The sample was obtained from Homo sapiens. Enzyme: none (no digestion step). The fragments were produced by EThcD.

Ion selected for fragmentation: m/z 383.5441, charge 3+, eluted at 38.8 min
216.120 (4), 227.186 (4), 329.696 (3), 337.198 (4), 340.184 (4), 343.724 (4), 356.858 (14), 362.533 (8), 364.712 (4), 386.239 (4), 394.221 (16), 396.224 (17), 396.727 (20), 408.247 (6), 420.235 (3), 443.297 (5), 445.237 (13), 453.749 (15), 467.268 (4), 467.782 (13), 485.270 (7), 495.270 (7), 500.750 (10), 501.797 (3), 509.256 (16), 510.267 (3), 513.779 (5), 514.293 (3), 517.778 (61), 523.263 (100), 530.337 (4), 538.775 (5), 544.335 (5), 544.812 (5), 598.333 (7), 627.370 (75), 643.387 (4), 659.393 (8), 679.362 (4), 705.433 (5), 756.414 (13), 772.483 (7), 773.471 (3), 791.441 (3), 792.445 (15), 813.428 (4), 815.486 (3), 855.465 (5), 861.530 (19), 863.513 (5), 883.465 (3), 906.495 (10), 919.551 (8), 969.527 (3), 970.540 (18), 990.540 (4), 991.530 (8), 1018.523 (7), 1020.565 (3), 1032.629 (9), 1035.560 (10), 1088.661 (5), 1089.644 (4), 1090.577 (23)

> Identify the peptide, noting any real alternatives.
1. YRGERINQL (confident)

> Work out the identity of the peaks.
643.387,y_5
627.370,z_5
756.414,z_6
813.428,z_7
969.527,z_8
485.270,z_8++
445.237,b_7++
337.198,c_2
394.221,c_3
523.263,c_4
679.362,c_5
340.184,c_5++
792.445,c_6
396.727,c_6++
906.495,c_7
453.749,c_7++
517.778,c_8++
970.540,z_8+H
500.750,b_8-NH3++
791.441,c_6-H

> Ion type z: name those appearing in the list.
z5, z6, z7 and z8.